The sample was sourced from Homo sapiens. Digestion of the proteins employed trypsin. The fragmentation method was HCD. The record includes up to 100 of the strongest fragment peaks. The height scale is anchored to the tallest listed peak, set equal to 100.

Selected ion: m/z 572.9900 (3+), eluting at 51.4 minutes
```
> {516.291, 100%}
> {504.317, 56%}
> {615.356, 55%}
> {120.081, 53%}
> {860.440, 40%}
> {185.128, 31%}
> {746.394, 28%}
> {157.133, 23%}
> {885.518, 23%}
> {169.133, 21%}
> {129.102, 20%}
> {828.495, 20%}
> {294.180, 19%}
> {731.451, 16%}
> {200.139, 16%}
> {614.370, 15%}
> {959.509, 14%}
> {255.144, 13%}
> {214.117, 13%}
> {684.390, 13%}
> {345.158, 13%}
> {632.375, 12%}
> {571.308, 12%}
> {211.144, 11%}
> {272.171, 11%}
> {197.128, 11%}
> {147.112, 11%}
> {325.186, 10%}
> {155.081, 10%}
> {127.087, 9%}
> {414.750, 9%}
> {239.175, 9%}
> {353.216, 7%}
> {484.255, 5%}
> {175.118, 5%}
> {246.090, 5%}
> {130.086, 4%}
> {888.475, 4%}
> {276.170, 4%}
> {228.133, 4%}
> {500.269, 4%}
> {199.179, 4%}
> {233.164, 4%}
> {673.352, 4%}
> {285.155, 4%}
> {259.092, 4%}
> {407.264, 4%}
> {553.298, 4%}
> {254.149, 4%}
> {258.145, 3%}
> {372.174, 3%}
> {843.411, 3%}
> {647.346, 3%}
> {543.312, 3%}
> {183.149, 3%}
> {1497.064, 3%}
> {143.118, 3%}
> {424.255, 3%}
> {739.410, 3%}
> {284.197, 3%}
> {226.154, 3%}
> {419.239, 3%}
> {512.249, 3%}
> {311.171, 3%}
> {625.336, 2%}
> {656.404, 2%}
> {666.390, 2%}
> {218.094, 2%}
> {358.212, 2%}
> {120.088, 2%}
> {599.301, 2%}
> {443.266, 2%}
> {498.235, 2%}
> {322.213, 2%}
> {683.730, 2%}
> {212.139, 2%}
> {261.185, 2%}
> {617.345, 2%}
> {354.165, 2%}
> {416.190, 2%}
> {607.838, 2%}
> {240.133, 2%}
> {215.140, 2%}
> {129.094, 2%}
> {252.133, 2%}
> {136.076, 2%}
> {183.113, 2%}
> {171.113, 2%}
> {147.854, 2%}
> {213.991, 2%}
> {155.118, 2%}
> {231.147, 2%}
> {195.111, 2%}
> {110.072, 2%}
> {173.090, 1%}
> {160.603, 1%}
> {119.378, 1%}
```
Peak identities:
- y4, 504.317
- imm. F, 120.081
- b2, 185.128
- a2, 157.133
- y8, 885.518
- int(PV-28), 169.133
- y1-18, 129.102
- y7, 828.495
- y2, 294.180
- int(AK), 200.139
- b6, 684.390
- y5, 632.375
- b5, 571.308
- int(PL), 211.144
- int(PV), 197.128
- y1, 147.112
- int(PVQ), 325.186
- int(GP), 155.081
- int(GP-28), 127.087
- y7(2+), 414.750
- y1-17, 130.086
- b8, 888.475
- y2-18, 276.170
- int(VQ), 228.133
- int(KEEI), 500.269
- int(EE), 259.092
- y3, 407.264
- b5-18, 553.298
- int(GPV), 254.149
- int(KE), 258.145
- int(EEI), 372.174
- a5, 543.312
- int(PL-28), 183.149
- b4-18, 424.255
- int(PLF), 358.212
- y8(2+), 443.266
- int(EEI-18), 354.165
- int(KE-18), 240.133
Best hit: IAKEEIFGPVQPLFK picked at isotope +1 - fairly high
Modified residues: none
Chemical formula: C83H130N18O21
Matched intensity: 50%
Bond coverage: 10 of 14
Protein: Aldehyde dehydrogenase X, mitochondrial (ALDH1B1, P30837)
Residues whose order the peaks leave open: I1-A2, K3-E5, P9-V10